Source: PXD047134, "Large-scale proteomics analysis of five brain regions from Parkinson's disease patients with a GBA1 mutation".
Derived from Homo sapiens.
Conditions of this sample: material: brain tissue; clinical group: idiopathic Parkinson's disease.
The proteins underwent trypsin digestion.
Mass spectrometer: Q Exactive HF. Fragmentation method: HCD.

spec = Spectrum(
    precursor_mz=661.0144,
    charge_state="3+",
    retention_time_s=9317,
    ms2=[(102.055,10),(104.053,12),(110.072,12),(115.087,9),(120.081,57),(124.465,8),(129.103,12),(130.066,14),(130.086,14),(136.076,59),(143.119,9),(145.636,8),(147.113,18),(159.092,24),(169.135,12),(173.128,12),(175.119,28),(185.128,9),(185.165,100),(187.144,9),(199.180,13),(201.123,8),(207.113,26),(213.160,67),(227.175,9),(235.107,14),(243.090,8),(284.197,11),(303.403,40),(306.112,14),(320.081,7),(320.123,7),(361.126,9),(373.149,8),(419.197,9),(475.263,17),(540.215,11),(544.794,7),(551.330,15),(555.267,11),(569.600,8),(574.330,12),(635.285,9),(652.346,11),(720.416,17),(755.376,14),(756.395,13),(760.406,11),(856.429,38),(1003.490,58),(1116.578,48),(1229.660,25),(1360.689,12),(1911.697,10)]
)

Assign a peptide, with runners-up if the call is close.
IVAYSSMILFTSLNHER
Match confidence: 99%
Next best: n/a

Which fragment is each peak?
102.055 [imm(E)], 104.053 [imm(M)], 110.072 [imm(H)], 120.081 [imm(F)], 136.076 [imm(Y)], 173.128 [internal SL-CO], 175.119 [y1+], 185.165 [a2+], 199.180 [internal IL-CO], 201.123 [internal SL], 207.113 [internal AY-CO], 213.160 [b2+], 227.175 [internal IL], 235.107 [internal AY], 284.197 [b3+], 306.112 [internal SSM], 419.197 [internal SSMI], 555.267 [y4+], 755.376 [y6+], 856.429 [y7+], 1003.490 [y8+], 1116.578 [y9+], 1229.660 [y10+], 1360.689 [y11+]

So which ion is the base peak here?
m/z 185.165 = a2+; the first 2 residues (IV), charge 1+, minus CO.